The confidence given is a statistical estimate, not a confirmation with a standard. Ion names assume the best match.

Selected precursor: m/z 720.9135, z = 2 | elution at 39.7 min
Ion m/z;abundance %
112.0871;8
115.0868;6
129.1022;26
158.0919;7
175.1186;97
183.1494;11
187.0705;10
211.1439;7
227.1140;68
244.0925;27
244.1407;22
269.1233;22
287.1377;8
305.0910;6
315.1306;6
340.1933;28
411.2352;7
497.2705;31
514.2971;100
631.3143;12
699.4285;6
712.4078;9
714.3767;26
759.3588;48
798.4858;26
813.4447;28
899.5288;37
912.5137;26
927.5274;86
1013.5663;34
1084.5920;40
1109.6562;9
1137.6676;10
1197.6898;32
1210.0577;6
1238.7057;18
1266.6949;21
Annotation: {"y4+": 514.30, "y1+": 175.12, "b9+": 927.53, "b2-NH3+": 227.11, "y10+": 1084.59, "a9+": 899.53, "y9+": 1013.57, "y11+": 1197.69, "y4-NH3+": 497.27, "b3-NH3+": 340.19, "y7+": 813.44, "y8+": 912.51, "y6+": 714.38, "b8+": 798.49, "b2+": 244.14, "b12+": 1266.69, "a12+": 1238.71, "PL-CO internal": 183.15, "b11+": 1137.67, "parent-NH3++": 712.41, "imm R-NH3": 112.09, "y2-NH3+": 287.14, "PL internal": 211.14, "b4-NH3+": 411.24, "y1-NH3+": 158.09}
Top hit: SRIATVVAEPLER
Estimated probability: 99%
PTMs: none
Theoretical neutral mass: 1439.8096 Da
Explained intensity: 81%
Backbone bonds with an ion: 10 of 12

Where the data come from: The sample derives from Hyphomicrobium sp. MC8b. Conditions of this sample: strain: MC8b; material: cells; medium: mineral minimal medium; time: exponential phase; genome: PRJEB40967. The sample was digested using trypsin. Source instrument: Q Exactive HF.